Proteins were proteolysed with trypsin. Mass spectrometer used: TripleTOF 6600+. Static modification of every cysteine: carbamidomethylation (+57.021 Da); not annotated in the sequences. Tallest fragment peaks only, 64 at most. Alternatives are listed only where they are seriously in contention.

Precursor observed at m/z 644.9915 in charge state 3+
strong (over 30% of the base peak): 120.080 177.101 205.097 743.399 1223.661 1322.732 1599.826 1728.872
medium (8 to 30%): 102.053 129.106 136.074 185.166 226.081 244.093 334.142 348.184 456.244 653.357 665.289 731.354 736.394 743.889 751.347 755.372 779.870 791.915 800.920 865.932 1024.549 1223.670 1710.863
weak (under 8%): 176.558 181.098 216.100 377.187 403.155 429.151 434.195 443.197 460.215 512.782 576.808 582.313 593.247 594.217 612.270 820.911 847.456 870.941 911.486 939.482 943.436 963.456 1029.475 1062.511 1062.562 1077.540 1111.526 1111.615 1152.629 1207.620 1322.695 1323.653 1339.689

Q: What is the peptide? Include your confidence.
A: GFENYVAQLRPFYSNK
Confidence: 0.99

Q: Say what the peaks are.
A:
| m/z | ion |
|---|---|
| 177.10 | a2 |
| 1599.83 | y13 |
| 1728.87 | y14 |
| 1322.73 | y11 |
| 1223.66 | y10 |
| 205.10 | b2 |
| 120.08 | F immonium |
| 743.40 | y12^2 |
| 755.37 | y6 |
| 348.18 | y3 |
| 456.24 | y7^2 |
| 136.07 | Y immonium |
| 226.08 | int EN-H2O |
| 244.09 | int EN |
| 653.36 | y11-NH3^2 |
| 791.92 | y13-NH3^2 |
| 1710.86 | y14-H2O |
| 102.05 | E immonium |
| 334.14 | b3 |
| 1024.55 | y8 |
| 594.22 | b5-NH3 |
| 216.10 | int EN-CO |
| 512.78 | y8^2 |
| 576.81 | y9^2 |
| 593.25 | b5-H2O |
| 1152.63 | y9 |
| 911.49 | y7 |

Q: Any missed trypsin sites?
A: No, none.

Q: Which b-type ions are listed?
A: b2 and b3.

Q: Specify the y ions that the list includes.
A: y3, y6, y7, y8, y9, y10, y11, y12, y13 and y14.